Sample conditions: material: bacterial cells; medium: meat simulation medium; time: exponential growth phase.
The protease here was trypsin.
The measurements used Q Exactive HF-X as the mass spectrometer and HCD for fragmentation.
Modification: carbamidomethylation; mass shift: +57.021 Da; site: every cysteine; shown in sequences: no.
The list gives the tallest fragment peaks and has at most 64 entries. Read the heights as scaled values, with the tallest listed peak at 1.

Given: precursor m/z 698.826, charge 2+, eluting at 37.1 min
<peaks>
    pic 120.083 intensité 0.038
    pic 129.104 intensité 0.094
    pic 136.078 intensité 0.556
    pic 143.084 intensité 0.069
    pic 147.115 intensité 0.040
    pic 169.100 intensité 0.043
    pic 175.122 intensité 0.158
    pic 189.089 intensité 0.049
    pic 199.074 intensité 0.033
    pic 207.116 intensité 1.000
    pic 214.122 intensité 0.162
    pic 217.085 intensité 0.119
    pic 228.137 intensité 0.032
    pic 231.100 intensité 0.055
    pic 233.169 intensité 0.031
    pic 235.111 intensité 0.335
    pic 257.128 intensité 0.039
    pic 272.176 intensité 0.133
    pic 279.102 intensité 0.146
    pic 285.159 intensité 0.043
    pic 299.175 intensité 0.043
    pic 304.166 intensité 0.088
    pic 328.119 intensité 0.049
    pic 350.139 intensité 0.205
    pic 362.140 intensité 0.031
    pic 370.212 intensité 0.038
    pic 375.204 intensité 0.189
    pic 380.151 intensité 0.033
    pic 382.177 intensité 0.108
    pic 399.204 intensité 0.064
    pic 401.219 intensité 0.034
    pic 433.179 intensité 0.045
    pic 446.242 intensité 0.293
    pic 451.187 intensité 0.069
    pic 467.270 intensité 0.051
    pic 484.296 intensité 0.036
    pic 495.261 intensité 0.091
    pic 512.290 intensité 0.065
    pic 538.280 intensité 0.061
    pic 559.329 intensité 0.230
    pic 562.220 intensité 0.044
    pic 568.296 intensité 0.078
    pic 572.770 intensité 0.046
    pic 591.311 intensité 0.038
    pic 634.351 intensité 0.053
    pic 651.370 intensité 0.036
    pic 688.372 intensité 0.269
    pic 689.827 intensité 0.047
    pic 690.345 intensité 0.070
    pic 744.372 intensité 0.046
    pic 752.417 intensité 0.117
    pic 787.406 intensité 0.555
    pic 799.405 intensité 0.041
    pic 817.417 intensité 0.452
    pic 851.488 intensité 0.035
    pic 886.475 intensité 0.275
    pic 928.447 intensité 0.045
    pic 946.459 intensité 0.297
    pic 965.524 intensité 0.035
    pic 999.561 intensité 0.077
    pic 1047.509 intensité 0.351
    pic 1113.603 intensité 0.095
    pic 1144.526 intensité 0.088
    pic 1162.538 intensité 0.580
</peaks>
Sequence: AYDTEEELAAER (prob. 0.99)
PTMs: none
Molecular formula: C58H89N15O25
Monoisotopic mass: 1395.6154 Da
Cleavages seen: 10 of 11
From protein: Glutamate--tRNA ligase (gltX, A0A1D2LJ95)
Residues: 111-122
Species: Brochothrix thermosphacta
Measured neutral mass: 1395.637 Da
Fragment matches: immonium Y (136.078) | int. AA (143.084) | y(1)+ (175.122) | int. DT-CO (189.089) | int. DT-H2O (199.074) | a(2)+ (207.116) | int. DT (217.085) | int. TE (231.100) | b(2)+ (235.111) | int. YD (279.102) | y(2)+ (304.166) | b(3)+ (350.139) | int. YDT-H2O (362.140) | y(3)+ (375.204) | int. YDT (380.151) | b(4)-H2O+ (433.179) | y(4)+ (446.242) | b(4)+ (451.187) | y(5)+ (559.329) | b(5)-H2O+ (562.220) | y(10)-H2O++ (572.770) | y(6)+ (688.372) | y(7)-H2O+ (799.405) | y(7)+ (817.417) | y(8)-H2O+ (928.447) | y(8)+ (946.459) | y(9)+ (1047.509) | y(10)-H2O+ (1144.526) | y(10)+ (1162.538)